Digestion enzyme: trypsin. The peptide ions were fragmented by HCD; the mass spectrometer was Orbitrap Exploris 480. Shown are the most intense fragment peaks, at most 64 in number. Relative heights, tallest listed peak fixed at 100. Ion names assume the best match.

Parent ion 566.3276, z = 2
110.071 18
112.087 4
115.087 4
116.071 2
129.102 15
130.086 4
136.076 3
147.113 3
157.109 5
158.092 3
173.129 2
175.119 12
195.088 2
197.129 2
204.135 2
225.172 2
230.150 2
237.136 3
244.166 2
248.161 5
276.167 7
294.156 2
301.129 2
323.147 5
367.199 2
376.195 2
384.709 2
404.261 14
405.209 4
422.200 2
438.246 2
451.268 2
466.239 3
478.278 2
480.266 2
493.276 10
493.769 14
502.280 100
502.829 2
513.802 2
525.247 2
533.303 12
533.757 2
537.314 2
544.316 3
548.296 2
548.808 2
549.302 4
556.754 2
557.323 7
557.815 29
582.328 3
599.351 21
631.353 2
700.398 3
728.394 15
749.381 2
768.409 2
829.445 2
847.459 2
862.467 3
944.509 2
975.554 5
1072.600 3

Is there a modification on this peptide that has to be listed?
No modification to report.

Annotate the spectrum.
557.815 is p-17^2, 599.351 is b(5), 129.102 is y(1)-18, 728.394 is b(6), 404.261 is y(3), 533.303 is y(4), 493.276 is b(8)^2, 557.323 is p-18^2, 975.554 is y(8), 112.087 is imm(R-17), 130.086 is y(1)-17, 582.328 is b(5)-17, 700.398 is a(6), 862.467 is y(7), 147.113 is y(1), 829.445 is b(7), 749.381 is y(6)

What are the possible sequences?
#1 RIITDETRK - 99%

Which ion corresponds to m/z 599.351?
The annotation at m/z 599.351 is b(5), which stands for the first 5 residues (RIITD), charge 1+.

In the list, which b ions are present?
b5, b6, b7 and b8.